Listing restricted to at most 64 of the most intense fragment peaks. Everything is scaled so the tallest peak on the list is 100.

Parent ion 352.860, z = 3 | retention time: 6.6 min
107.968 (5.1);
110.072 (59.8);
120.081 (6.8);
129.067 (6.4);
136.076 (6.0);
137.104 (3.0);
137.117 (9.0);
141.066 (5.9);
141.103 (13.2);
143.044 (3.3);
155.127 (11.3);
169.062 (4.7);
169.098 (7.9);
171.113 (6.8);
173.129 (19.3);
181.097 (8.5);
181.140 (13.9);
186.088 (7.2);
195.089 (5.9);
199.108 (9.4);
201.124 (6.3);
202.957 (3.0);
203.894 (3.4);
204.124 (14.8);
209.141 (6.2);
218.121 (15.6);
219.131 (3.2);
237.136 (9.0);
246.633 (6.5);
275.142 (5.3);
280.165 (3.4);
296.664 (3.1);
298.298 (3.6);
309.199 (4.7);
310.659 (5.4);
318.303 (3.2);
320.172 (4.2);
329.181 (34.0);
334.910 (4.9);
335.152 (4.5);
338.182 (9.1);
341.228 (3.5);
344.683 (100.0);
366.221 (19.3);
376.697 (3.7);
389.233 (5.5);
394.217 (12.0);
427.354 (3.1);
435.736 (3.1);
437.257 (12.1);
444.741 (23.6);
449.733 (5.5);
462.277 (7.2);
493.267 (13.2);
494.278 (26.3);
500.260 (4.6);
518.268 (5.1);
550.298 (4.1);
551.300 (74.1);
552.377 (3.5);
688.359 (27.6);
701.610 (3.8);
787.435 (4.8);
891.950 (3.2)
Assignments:
110.07 → H immonium
129.07 → int. GA
141.10 → a2+
169.10 → b2+
171.11 → int. PT-CO
173.13 → int. TV-CO
181.10 → int. PT-H2O
181.14 → y1+
186.09 → int. GGA
195.09 → int. HG
199.11 → int. PT
201.12 → int. TV
209.14 → int. VH-CO
219.13 → y5++
237.14 → int. VH
309.20 → y3+
310.66 → b7++
320.17 → int. TVH-H2O
329.18 → y11+++
338.18 → int. TVH
344.68 → y8++
366.22 → y4+
394.22 → y9++
435.74 → y10-H2O++
437.26 → y5+
444.74 → y10++
493.27 → y11++
494.28 → y6+
551.30 → y7+
688.36 → y8+
787.44 → y9+
Peptide candidates:
1. APTVHGGAGGAR[+6.0201]	almost certain
PTMs: a heavy SILAC label on R12 | Elemental formula: C37[13C]6H71N17O14 | Bonds covered: 10 of 11 | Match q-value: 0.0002 | From protein: Keratin, type I cytoskeletal 23 (KRT23, Q9C075) | Location: 31-42 | Species: Homo sapiens | Observed mass: 1055.558 Da

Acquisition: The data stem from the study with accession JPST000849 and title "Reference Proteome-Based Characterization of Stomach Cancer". Origin (species): Homo sapiens. Gastric cancer cell lysates mixed with a heavy SILAC-labelled reference proteome, digested, peptides fractionated, and fractions analysed by LC-MS/MS on a Q Exactive. The sample: strain: MKN-74; material: cells; health: stomach cancer; fraction: fraction 7. enzyme=trypsin. Mass spectrometer: Q Exactive. Fragmentation method: HCD.